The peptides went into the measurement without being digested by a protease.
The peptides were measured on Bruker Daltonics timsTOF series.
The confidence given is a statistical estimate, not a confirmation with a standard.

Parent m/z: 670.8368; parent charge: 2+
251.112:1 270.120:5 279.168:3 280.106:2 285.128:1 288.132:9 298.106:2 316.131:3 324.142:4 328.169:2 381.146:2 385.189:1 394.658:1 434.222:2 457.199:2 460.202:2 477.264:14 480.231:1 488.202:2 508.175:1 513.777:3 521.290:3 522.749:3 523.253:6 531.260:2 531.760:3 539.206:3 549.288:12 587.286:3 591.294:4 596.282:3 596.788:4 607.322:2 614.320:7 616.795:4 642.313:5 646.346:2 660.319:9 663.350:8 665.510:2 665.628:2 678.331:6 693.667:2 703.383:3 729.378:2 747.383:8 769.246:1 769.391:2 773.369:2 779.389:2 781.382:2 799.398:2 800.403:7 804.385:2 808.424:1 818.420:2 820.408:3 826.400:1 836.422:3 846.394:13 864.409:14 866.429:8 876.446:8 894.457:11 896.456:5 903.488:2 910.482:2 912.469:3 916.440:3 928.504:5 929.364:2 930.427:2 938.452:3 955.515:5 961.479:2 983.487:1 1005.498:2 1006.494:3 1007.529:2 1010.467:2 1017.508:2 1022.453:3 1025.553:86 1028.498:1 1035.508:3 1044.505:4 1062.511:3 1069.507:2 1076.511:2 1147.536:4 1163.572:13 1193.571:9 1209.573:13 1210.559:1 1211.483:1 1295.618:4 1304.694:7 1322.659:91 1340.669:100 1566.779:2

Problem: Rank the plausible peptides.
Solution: EWPKHWPTFI
Est. probability: 99%

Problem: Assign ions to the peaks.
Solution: 279.168 = y(2)+ | 477.264 = y(4)+ | 663.350 = y(5)+ | 800.403 = y(6)+ | 928.504 = y(7)+ | 1025.553 = y(8)+ | 316.131 = b(2)+ | 678.331 = b(5)+ | 864.409 = b(6)+ | 961.479 = b(7)+ | 1062.511 = b(8)+ | 531.760 = b(8)++ | 1209.573 = b(9)+ | 910.482 = y(7)-H2O+ | 1007.529 = y(8)-H2O+ | 523.253 = b(4)-H2O+ | 660.319 = b(5)-H2O+ | 846.394 = b(6)-H2O+ | 1044.505 = b(8)-H2O+ | 522.749 = b(8)-H2O++ | 596.282 = b(9)-H2O++ | 596.788 = b(9)-NH3++ | 288.132 = a(2)+ | 385.189 = a(3)+ | 836.422 = a(6)+ | 1340.669 = precursor+ | 549.288 = int(WPKH) | 646.346 = int(PKHWP) | 747.383 = int(PKHWPT) | 1210.559 = b(9)+ isotope

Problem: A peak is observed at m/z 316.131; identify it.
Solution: For m/z 316.131, the assignment is b(2)+: the first 2 residues (EW), charge 1+.

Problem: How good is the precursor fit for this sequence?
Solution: Expected m/z 670.8429; deviation -9.2 ppm.

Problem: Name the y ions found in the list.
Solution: y2, y4, y5, y6, y7 and y8.